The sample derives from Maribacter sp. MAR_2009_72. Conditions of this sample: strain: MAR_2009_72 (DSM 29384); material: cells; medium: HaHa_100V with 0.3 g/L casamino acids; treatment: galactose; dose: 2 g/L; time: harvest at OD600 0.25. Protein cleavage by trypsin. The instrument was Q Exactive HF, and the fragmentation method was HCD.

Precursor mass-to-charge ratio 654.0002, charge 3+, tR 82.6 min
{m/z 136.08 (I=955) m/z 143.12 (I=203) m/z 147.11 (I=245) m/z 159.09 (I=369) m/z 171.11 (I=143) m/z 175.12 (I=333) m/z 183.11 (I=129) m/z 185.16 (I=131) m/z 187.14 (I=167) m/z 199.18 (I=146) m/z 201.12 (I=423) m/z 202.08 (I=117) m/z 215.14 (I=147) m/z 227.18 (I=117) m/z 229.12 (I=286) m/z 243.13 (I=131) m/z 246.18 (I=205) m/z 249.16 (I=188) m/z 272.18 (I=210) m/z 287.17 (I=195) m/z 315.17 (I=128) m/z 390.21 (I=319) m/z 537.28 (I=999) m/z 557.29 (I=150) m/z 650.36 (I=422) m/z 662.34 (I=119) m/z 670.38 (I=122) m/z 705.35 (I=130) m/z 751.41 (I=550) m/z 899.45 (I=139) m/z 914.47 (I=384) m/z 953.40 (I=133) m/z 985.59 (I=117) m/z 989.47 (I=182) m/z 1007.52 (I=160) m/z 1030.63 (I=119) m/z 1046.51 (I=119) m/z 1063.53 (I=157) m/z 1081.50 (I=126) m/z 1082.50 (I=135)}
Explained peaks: {"537.28": "y4", "136.08": "Y immonium", "751.41": "y6", "650.36": "y5", "914.47": "y7", "175.12": "y1", "390.21": "y3", "143.12": "GI-CO internal", "287.17": "a4", "187.14": "TI-CO internal", "557.29": "b6", "215.14": "TI internal", "199.18": "LL-CO internal", "171.11": "GI internal", "899.45": "b9", "243.13": "IE internal", "315.17": "b4", "670.38": "b7", "1046.51": "b10", "202.08": "b3", "227.18": "LL internal"}
ID: SGGIELLNDFYTIFSQR, 0.99
Modified residues: none
Molecular formula: C89H134N22O28
Monoisotopic mass: 1958.9738 Da
Error: +2.5 ppm
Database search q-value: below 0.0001
Measured neutral mass: 1958.979 Da
Order taken from the database: S1-G3, E5-L6, N8-D9, S15-Q16